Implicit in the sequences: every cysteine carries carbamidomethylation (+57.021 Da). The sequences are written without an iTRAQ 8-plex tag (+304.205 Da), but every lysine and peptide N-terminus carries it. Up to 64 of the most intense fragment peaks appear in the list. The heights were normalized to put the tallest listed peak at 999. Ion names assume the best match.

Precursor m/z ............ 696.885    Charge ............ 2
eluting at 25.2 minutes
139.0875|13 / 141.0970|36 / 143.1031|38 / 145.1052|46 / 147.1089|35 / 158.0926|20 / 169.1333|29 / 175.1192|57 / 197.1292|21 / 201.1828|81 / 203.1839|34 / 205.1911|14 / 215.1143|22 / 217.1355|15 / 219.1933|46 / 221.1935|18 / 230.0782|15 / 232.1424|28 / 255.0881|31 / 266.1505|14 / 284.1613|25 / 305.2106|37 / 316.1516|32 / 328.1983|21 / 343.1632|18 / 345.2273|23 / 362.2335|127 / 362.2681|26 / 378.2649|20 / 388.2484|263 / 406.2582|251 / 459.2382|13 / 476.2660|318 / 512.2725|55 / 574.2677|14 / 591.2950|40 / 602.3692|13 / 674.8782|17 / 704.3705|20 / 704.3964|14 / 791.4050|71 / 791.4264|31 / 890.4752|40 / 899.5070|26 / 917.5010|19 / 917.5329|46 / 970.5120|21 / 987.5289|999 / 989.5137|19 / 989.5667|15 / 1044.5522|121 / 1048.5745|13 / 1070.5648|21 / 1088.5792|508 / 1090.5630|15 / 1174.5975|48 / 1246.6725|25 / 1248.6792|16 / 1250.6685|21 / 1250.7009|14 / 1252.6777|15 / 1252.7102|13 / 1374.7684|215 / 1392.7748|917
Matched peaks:
- 175.1192: y1 +R
- 232.1424: y2 +G
- 345.2273: y3 +L
- 476.2660: y4 +M
- 591.2950: y5 +D
- 704.3705: y6 +L
- 791.4050: y7 +S
- 890.4752: y8 +V
- 987.5289: y9 +P
- 406.2582: b1 +T
- 917.5329: b6
- 1048.5745: b7 +M
- 158.0926: y1-NH3
- 215.1143: y2-NH3
- 328.1983: y3-NH3
- 459.2382: y4-NH3
- 574.2677: y5-NH3
- 970.5120: y9-NH3
- 899.5070: b6-H2O
- 378.2649: a1
- 266.1505: internal PVS-H2O
- 284.1613: internal PVS
- 316.1516: internal SLD
- 512.2725: internal PVSLD
- 305.2106: intact tag
Best hit: TPVSLDMLGR (99%)
Chemical formula: C53[13C]7H105N16[15N]O18S | Share of listed intensity explained: 43% | Observed mass: 1391.755 Da

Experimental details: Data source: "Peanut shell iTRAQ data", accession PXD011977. Organism(s): Arachis hypogaea. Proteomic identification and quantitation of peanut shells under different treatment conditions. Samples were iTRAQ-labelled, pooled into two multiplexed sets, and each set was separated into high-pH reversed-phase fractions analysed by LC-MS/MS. Experimental condition: run type: fraction series; material: shell; extract: high-pH reversed-phase peptide fraction; itraq channels: mixed treatment conditions. The peptides result from digestion with trypsin. The spectra were recorded on TripleTOF 5600.